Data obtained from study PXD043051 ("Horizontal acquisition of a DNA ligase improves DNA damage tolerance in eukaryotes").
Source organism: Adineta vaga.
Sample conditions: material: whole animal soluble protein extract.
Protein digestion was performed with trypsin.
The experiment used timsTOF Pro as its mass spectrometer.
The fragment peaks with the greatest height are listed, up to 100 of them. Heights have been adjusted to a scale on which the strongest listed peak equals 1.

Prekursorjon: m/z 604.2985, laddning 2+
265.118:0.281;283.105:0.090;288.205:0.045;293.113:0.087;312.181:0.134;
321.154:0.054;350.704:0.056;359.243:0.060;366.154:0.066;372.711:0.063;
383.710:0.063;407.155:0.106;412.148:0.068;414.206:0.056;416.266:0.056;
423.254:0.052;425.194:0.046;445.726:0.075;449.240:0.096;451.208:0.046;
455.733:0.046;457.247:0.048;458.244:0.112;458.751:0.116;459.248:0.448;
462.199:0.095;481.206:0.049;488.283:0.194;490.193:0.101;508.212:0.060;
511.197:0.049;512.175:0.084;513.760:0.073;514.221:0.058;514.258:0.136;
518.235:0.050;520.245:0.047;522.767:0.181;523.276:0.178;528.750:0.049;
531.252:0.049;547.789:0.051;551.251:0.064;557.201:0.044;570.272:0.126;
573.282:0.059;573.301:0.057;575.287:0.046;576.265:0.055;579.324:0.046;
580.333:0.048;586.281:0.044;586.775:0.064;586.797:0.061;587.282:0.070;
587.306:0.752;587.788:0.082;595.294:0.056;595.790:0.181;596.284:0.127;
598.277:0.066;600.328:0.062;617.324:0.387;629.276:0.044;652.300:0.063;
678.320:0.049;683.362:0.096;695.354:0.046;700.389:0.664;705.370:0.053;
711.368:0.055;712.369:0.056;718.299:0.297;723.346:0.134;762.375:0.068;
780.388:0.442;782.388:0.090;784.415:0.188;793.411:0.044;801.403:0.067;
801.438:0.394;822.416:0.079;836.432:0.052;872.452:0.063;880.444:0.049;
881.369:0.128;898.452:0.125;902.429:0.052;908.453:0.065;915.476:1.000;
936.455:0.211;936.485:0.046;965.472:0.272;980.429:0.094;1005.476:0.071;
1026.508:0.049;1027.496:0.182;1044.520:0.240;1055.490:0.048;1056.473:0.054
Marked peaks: 312.181 y2 +HR, 459.248 y3 +F, 587.306 y4 +Q, 700.389 y5 +L, 350.704 y5++, 801.438 y6 +T, 915.476 y7 +N, 458.244 y7++, 1044.520 y8 +E, 522.767 y8++, 293.113 b2 +YE, 407.155 b3 +N, 508.212 b4 +T, 570.272 y4-NH3, 683.362 y5-NH3, 784.415 y6-NH3, 898.452 y7-NH3, 449.240 y7-H2O++, 1026.508 y8-H2O, 1027.496 y8-NH3, 513.760 y8-H2O++, 514.258 y8-NH3++, 490.193 b4-H2O, 265.118 a2, 595.294 precursor-H2O++, 595.790 precursor-NH3++
Candidate: YENTLQFHR
Confidence in the match: 0.99
Theoretical neutral mass: 1206.5782 Da
Bond coverage: 7 of 8
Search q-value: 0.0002
Observed mass: 1206.582 Da
Specificity: one end was not made by the enzyme
Residues whose order the peaks leave open: H8-R9